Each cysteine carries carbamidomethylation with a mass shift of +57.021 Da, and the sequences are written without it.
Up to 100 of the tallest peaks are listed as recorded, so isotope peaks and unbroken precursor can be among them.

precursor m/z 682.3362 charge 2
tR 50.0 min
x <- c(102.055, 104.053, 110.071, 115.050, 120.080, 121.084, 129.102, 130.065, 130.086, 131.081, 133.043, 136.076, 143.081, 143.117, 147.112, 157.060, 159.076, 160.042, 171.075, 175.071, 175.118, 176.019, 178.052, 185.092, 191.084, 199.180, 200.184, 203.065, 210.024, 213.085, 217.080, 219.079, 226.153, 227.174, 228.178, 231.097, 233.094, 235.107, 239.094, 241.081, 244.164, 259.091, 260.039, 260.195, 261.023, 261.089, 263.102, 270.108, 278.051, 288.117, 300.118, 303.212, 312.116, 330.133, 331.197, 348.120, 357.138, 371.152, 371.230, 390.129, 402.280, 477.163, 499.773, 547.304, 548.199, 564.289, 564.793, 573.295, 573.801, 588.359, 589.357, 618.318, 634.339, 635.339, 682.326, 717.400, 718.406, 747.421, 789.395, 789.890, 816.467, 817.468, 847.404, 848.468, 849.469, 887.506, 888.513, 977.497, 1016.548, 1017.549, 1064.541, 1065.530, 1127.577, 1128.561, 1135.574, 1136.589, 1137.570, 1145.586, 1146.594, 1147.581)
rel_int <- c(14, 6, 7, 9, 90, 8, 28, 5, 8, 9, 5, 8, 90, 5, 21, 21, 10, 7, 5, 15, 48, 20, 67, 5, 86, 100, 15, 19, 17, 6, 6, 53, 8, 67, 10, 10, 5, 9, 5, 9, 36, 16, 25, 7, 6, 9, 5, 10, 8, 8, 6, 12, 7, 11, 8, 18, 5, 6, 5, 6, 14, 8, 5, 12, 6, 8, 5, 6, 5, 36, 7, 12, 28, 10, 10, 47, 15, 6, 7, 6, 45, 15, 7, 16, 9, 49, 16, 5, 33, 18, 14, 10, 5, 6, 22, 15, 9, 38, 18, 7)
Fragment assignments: 102.055: imm(E) | 104.053: imm(M) | 175.118: y1 | 191.084: a2 | 219.079: b2 | 303.212: y2 | 348.120: b3 | 390.129: int MEE | 402.280: y3 | 477.163: b4 | 499.773: y8-18(2+) | 548.199: b5 | 564.289: y9-18(2+) | 564.793: y9-18(2+) isotope | 573.295: y9(2+) | 573.801: y9(2+) isotope | 588.359: y4 | 589.357: y4 isotope | 717.400: y5 | 718.406: y5 isotope | 816.467: y6 | 817.468: y6 isotope | 887.506: y7 | 888.513: y7 isotope | 1016.548: y8 | 1017.549: y8 isotope | 1127.577: y9-18 | 1128.561: y9-17 | 1145.586: y9 | 1146.594: y9 isotope
Peptide call: SMEEAVEWVKR (99%)
PTMs: none; Formula: C59H94N16O19S; Intensity explained: 37%; Bond coverage: 9 of 10; Protein: YCII-related domain-containing protein (NITMOv2_0432, A0A0K2G7D6); Location: 86-96; Organism: Nitrospira moscoviensis; Measured neutral mass: 1362.658 Da; Order not shown by the fragments: S1-M2
Probable co-eluting peptide: LLASETISGTELK (2+, m/z 681.38): 147.112: y1 | 227.174: b2 | 260.195: y2 | 547.304: y5 | 634.339: y6 | 747.421: y7 | 848.468: y8 | 1064.541: y10 | 1135.574: y11

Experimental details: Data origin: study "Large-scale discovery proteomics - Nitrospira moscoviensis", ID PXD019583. Sample: Nitrospira moscoviensis. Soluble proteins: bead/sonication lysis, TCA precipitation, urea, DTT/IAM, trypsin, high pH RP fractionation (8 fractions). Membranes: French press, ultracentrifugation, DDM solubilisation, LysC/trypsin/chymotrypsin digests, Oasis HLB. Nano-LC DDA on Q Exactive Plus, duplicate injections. Conditions of this sample: run type: fraction series; strain: M-1; genome: NZ_CP011801.1; material: cells; medium: NOB mineral salts medium with nitrite; setting: membrane bioreactor, steady state; extract: soluble protein fraction, high pH reversed-phase fractionated; fraction: high pH fraction 4. The digest was prepared with trypsin.